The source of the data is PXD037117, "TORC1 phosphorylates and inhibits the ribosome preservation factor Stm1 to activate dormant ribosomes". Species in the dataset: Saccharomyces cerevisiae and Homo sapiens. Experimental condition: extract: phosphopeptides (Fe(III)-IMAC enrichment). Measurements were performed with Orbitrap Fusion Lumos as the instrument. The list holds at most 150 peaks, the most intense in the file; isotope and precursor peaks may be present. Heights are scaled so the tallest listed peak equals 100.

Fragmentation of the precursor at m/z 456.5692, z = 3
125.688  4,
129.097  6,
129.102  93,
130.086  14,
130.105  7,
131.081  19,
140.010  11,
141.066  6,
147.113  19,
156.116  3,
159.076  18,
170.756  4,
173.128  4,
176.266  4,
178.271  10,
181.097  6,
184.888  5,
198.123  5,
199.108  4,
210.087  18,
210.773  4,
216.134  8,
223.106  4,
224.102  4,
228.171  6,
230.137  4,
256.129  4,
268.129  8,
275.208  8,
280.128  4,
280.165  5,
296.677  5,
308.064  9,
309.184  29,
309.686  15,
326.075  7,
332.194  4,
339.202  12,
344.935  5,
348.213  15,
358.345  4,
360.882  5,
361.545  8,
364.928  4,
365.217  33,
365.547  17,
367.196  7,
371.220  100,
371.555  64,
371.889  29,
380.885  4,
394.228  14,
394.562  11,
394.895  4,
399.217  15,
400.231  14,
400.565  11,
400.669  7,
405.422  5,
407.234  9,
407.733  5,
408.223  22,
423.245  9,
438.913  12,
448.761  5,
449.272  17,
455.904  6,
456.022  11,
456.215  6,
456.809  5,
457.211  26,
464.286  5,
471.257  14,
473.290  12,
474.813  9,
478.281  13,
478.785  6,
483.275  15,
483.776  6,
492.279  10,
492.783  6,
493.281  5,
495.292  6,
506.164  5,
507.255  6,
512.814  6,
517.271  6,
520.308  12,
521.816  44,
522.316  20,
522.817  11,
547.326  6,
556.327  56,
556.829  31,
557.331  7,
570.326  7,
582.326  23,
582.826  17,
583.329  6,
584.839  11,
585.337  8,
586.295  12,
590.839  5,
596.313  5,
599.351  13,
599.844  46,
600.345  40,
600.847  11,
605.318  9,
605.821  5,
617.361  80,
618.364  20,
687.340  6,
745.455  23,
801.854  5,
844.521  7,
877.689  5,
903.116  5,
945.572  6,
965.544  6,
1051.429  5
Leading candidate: ASS(ph)PTVKPASSKK
Match probability: 0.99
Other possibilities: -
Molecular formula: C55H99N16O22P
Neutral mass: 1366.686 Da
Fragment assignments: y1 (147.113) | y2 (275.208) | y4 (449.272) | y5 (520.308) | y6 (617.361) | y6^2+ (309.184) | y7 (745.455) | y8 (844.521) | y9 (945.572) | y9^2+ (473.290) | y10^2+ (521.816) | y10^3+ (348.213) | y11^2+ (605.318) | b2 (159.076) | b3 (326.075) | y1-H2O (129.102) | y1-NH3 (130.086) | y4-H2O^2+ (216.134) | y6-H2O (599.351) | y9-H2O^2+ (464.286) | y10-H2O^2+ (512.814) | y11-H3PO4^2+ (556.327) | y11-H2O^2+ (596.313) | y12-H3PO4^2+ (599.844) | b2-H2O (141.066) | b3-H2O (308.064) | b5-H2O (506.164) | a2 (131.081) | internal PT-H2O (181.097) | internal PT (199.108) | internal VK (228.171) | internal PAS (256.129) | internal PASSK (471.257) | y1-H2O isotope (130.105) | y6^2+ isotope (309.686) | y10^2+ isotope (522.316) | y10^2+ 2nd isotope (522.817) | y11-H3PO4^2+ isotope (556.829) | y11-H3PO4^2+ 2nd isotope (557.331) | y12-H3PO4^2+ isotope (600.345) | y12-H3PO4^2+ 2nd isotope (600.847) | y11^2+ isotope (605.821) | y6 isotope (618.364)